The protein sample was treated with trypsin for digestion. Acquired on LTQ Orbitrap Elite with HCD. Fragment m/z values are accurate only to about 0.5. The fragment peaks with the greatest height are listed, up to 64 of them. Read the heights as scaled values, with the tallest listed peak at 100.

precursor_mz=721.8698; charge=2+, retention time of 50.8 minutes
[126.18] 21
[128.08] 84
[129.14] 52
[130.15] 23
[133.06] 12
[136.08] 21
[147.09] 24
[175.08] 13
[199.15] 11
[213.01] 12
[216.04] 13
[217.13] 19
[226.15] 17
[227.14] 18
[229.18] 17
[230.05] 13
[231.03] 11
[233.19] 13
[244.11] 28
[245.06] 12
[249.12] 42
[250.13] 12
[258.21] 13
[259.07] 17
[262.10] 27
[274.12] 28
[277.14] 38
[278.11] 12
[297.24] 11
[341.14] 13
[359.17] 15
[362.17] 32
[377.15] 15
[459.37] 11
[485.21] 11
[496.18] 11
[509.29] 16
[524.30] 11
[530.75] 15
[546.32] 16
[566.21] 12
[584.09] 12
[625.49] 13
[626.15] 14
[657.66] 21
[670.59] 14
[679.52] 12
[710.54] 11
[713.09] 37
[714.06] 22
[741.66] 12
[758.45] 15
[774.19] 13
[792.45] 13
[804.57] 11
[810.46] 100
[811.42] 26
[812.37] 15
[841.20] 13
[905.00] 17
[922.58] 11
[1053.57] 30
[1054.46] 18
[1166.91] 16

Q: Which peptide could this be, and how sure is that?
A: EFIDKPGFFSQK, very high

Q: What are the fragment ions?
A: 147.09 y1 | 249.12 a2 | 259.07 b2-H2O | 277.14 b2 | 362.17 y3 or a3 | 509.29 y4 | 713.09 p-H2O(2+) | 792.45 y7-H2O | 810.46 y7 | 811.42 y7 13C | 1053.57 y9 | 1054.46 y9 13C

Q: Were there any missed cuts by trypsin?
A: Missed cleavages: none.

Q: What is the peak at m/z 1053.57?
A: The m/z 1053.57 peak is y9, meaning the last 9 residues (DKPGFFSQK), charge 1+.

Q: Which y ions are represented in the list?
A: y1, y4, y7 and y9.

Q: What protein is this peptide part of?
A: Extracellular solute-binding protein family 1 (Ccel_2112, B8I424, Ruminiclostridium cellulolyticum), residues 370 to 381.